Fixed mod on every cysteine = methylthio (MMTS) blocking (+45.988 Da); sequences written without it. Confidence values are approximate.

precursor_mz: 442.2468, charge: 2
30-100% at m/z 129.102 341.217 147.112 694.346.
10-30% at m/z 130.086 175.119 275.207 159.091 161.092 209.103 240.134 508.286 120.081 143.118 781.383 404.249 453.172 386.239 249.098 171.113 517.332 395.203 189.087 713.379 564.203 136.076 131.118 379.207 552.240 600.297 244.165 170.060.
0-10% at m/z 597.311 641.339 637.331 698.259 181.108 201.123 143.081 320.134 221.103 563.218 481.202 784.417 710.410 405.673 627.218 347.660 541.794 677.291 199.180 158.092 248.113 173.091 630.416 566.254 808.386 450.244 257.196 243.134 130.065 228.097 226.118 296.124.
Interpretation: VALSGDPPK
Match confidence: 99%
Modified residues: none
Theoretical neutral mass: 882.4811 Da
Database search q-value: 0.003
Observed mass: 882.479 Da
Residues the ladder does not order: S4-D6
Peak labels: 129.102 [y1-H2O]; 130.086 [y1-NH3]; 143.118 [a2]; 147.112 [y1]; 171.113 [b2]; 244.165 [y2]; 341.217 [y3]; 600.297 [y6]; 713.379 [y7]; 784.417 [y8]

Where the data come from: The analysed material came from Marchantia polymorpha. Digest: trypsin. Recorded with HCD fragmentation (instrument: Orbitrap Exploris 480).